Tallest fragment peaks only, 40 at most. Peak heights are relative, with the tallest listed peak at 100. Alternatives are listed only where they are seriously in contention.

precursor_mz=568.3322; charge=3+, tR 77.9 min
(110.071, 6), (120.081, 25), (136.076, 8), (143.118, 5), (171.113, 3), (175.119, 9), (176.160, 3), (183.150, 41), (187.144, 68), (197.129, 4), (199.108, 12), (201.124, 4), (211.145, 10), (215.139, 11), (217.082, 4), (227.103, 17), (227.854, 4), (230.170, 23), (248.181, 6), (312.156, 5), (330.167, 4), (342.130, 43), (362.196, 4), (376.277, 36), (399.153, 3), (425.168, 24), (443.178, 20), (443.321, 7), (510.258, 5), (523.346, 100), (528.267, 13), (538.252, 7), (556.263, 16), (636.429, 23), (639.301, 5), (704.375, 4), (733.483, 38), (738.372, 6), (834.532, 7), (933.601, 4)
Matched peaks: 376.28 = y1 +K(tmt) | 523.35 = y2 +F | 636.43 = y3 +I | 733.48 = y4 +P | 834.53 = y5 +T | 933.60 = y6 +V | 215.14 = b2 +TL | 556.26 = b5 +PED | 197.13 = b2-H2O | 538.25 = b5-H2O | 639.30 = b6-H2O | 187.14 = a2 | 528.27 = a5 | 171.11 = internal-TP-CO | 183.15 = internal-LP-CO | 199.11 = internal-TP | 201.12 = internal-VT | 211.15 = internal-LP | 217.08 = internal-DT | 227.10 = internal-PE | 312.16 = internal-DTL-H2O | 330.17 = internal-DTL | 342.13 = internal-PED | 443.18 = internal-PEDT | 120.08 = immonium F | 230.17 = whole tag
Possible identities:
  TLPEDTLVTPIFK(tmt) 99%
Modifications: a TMT 6/10/11-plex tag on K13
Elemental formula: C77[13C]4H132N15[15N]O23
Precursor error: -0.5 ppm
Protein match: NADH dehydrogenase [ubiquinone] 1 alpha subcomplex subunit 13 (ND-B16.6, Q9W402)
Position in protein: 121-133
Residues the ladder does not order: T1-L2, P3-D5, T6-L7

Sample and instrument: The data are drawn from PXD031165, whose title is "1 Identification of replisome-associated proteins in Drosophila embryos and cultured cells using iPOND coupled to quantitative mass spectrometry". Organism of origin: Drosophila melanogaster. Sample details: extract: iPOND streptavidin pull-down of EdU-labelled nascent chromatin; multiplexed conditions: EdU pulse and thymidine chase replicates. Peptides were generated by digestion with trypsin. Note that fragmentation was by HCD.